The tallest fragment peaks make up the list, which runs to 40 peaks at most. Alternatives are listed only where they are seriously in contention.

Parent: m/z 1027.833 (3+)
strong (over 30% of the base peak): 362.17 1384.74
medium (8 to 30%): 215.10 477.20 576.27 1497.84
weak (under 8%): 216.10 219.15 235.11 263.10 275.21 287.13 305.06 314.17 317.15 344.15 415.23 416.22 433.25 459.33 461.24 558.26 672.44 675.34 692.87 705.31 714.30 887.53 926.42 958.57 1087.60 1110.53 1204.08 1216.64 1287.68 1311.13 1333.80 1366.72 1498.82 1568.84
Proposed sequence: VDFVDVEYSDENTALPAEEASQNVALKK, 0.99
Mods: none
Chemical formula: C134H209N33O50
Matched intensity: 91%
Bonds covered: 16 of 27
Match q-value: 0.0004
Measured neutral mass: 3080.477 Da
Marked peaks: b2 215.10, internal NT 216.10, internal DF-CO 235.11, internal DF 263.10, y2 275.21, internal NTA 287.13, internal VDV 314.17, internal DVE 344.15, b3 362.17, a4 433.25, y4 459.33, b4 461.24, internal DFVD 477.20, b5-H2O 558.26, b5 576.27, y6 672.44, b6 675.34, y13++ 692.87, y8 887.53, y9 958.57, y10 1087.60, y22++ 1204.08, y11 1216.64, y12 1287.68, y24++ 1311.13, y13-H2O 1366.72, y13 1384.74, y14 1497.84, y15 1568.84

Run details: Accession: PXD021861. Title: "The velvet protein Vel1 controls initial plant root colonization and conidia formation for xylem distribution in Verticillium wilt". Sampled organism(s): Verticillium dahliae JR2. Conditions of this sample: strain: JR2; material: mycelium; medium: potato dextrose medium; time: 72 h growth; extract: GFP-Trap affinity pull-down. The proteins had been digested by trypsin. Mass spectrometer used: Q Exactive HF. Fragments with a clear isotope pattern were recalculated as singly charged ions.